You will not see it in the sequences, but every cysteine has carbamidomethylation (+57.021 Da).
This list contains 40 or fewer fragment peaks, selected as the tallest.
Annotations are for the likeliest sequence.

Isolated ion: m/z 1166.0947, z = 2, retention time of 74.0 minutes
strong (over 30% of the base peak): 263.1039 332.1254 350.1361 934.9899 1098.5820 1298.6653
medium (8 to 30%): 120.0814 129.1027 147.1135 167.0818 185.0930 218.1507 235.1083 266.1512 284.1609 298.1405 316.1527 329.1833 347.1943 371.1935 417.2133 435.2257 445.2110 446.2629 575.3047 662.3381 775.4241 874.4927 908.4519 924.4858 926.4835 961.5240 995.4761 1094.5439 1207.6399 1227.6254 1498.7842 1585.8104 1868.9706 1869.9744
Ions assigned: 147.1135 -> y1 +K, 218.1507 -> y2 +A, 347.1943 -> y3 +E, 446.2629 -> y4 +V, 575.3047 -> y5 +E, 662.3381 -> y6 +S, 775.4241 -> y7 +L, 874.4927 -> y8 +V, 961.5240 -> y9 +S, 1098.5820 -> y10 +H, 1227.6254 -> y11 +E, 1298.6653 -> y12 +A, 1498.7842 -> y14 +SI, 1585.8104 -> y15 +S, 1868.9706 -> y18 +PSV, 934.9899 -> y18++, 263.1039 -> b2 +FD, 350.1361 -> b3 +S, 129.1027 -> y1-H2O, 329.1833 -> y3-H2O, 332.1254 -> b3-H2O, 445.2110 -> b4-H2O, 235.1083 -> a2, 167.0818 -> internal-PS-H2O, 185.0930 -> internal-PS, 266.1512 -> internal-PSV-H2O, 284.1609 -> internal-PSV, 298.1405 -> internal-DSL-H2O, 316.1527 -> internal-DSL, 371.1935 -> internal-PSVS, 120.0814 -> imm(F), 1869.9744 -> y18 isotope
Match: FDSLPSVSSIAEHSVLSEVEAK
Probability correct: 99%
Modified residues: none
Elemental formula: C102H163N25O37
Source protein: Cardiomyopathy-associated protein 5 (CMYA5, Q8N3K9)
Organism: Homo sapiens
Measured neutral mass: 2330.175 Da
Stretches of unproven order: F1-D2, P5-V7, S9-I10

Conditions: This sample is of Homo sapiens origin. Experimental condition: clinical group: histologically normal; time: adult; material: heart; extract: basic reversed-phase peptide fractionation; method: basic reversed-phase fractionation, LTQ Orbitrap Velos; fraction: 23. Cleavage enzyme: trypsin. Fragmentation was done with HCD.